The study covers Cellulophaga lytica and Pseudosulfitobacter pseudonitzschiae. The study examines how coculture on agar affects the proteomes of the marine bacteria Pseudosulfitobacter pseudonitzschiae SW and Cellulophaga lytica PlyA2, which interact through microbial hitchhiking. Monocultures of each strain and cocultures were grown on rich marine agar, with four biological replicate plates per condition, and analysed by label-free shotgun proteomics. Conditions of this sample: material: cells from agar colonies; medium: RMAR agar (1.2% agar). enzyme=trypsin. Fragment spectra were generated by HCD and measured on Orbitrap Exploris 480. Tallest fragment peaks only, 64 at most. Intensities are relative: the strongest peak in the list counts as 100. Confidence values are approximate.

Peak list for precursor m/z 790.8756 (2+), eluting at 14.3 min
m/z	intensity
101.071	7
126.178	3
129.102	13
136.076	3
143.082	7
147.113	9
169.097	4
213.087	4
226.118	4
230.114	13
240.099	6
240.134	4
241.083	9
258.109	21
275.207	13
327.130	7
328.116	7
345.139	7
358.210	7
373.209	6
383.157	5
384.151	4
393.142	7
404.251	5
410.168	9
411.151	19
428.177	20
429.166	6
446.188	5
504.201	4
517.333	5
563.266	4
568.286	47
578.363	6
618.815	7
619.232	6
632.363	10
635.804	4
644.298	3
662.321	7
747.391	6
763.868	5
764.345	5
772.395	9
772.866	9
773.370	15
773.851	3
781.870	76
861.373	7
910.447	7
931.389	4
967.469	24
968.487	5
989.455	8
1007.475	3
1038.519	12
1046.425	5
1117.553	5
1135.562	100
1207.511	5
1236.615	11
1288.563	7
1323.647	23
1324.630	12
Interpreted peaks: {"147.113": "y1 +K", "275.207": "y2 +K", "404.251": "y3 +E", "517.333": "y4 +I", "632.363": "y5 +D", "747.391": "y6 +D", "910.447": "y7 +Y", "967.469": "y8 +G", "1038.519": "y9 +A", "1135.562": "y10 +P", "568.286": "y10 2+", "1236.615": "y11 +T", "618.815": "y11 2+", "1323.647": "y12 +S", "662.321": "y12 2+", "258.109": "b2 +QE", "345.139": "b3 +S", "446.188": "b4 +T", "129.102": "y1-H2O", "1117.553": "y10-H2O", "240.099": "b2-H2O", "241.083": "b2-NH3", "327.130": "b3-H2O", "328.116": "b3-NH3", "428.177": "b4-H2O", "429.166": "b4-NH3", "931.389": "b9-H2O", "101.071": "a1", "230.114": "a2", "781.870": "parent-H2O 2+", "169.097": "PA internal", "226.118": "PAG internal", "136.076": "Y immonium"}
Putative IDs: {"QESTPAGYDDIEKK": 0.99}
Modifications: none
Monoisotopic mass: 1579.7366 Da
Explained intensity: 71%
Backbone bonds with an ion: 12 of 13
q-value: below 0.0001
Measured neutral mass: 1579.737 Da